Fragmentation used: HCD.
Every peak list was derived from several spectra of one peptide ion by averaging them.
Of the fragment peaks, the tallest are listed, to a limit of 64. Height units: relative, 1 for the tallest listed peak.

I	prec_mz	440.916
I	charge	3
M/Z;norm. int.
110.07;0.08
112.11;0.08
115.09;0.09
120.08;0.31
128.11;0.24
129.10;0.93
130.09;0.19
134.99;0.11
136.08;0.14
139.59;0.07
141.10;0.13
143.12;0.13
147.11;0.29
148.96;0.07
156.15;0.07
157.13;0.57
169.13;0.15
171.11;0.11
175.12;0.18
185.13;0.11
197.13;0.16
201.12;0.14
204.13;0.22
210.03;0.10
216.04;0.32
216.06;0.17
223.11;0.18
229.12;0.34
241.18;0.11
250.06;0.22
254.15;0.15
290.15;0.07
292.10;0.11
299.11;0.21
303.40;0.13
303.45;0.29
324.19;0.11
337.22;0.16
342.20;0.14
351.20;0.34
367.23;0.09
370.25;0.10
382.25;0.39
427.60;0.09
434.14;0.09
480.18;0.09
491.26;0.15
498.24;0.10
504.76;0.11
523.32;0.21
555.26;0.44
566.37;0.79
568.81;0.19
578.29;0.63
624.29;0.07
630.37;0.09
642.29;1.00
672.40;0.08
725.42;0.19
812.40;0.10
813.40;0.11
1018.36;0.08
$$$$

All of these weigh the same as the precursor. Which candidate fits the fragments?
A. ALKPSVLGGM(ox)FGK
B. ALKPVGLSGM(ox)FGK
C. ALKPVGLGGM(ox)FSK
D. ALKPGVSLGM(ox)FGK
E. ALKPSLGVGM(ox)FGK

ALKPVGLSGM(ox)FGK (B).

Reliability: 0.99
Ions assigned: 642.29 = y6, 129.10 = y1-H2O, 566.37 = b6, 578.29 = y6-CH4SO, 157.13 = a2, 555.26 = y5, 382.25 = int. KPVG, 351.20 = y3, 120.08 = F immonium, 147.11 = y1, 204.13 = y2, 130.09 = y1-NH3, 568.81 = y11++, 197.13 = b4-NH3++, 491.26 = y5-CH4SO, 254.15 = int. PVG, 292.10 = int. SGM(ox), 504.76 = y10++, 185.13 = b2, 498.24 = y4, 812.40 = y8, 367.23 = int. PVGL, 624.29 = y6-H2O